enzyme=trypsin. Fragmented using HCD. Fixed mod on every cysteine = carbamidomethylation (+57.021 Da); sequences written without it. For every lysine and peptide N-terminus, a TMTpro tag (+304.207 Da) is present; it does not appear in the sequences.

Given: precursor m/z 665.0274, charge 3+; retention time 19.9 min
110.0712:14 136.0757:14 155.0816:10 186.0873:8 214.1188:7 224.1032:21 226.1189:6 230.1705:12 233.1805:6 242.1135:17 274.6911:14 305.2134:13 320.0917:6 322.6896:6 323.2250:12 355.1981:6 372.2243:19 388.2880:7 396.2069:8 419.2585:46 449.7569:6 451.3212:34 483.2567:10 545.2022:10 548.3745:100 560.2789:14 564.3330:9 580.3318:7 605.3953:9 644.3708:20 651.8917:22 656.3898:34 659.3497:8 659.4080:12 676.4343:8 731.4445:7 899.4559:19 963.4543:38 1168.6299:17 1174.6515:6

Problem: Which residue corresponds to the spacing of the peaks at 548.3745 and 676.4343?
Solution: Observed 128.0598, residue mass 128.0586, matched to glutamine (Q).

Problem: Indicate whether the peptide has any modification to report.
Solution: Yes. Modification list: oxidation on M4.

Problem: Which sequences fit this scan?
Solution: NPQM[+15.9949]GDPGSLQPK
Conf.: 0.99

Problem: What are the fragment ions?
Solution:
int. PG 155.0816
int. PGS-H2O 224.1032
int. PQ 226.1189
int. PGS 242.1135
y2^2+ 274.6911
tag ion 305.2134
int. M[+15.9949]GD 320.0917
int. PGSL 355.1981
b1 419.2585
y1 451.3212
int. PGSLQ 483.2567
int. PQM[+15.9949]GD 545.2022
y2 548.3745
b3 644.3708
prec-NH3^3+ 659.3497
y3-NH3 659.4080
y3 676.4343
b6-CH4SO 899.4559
b6 963.4543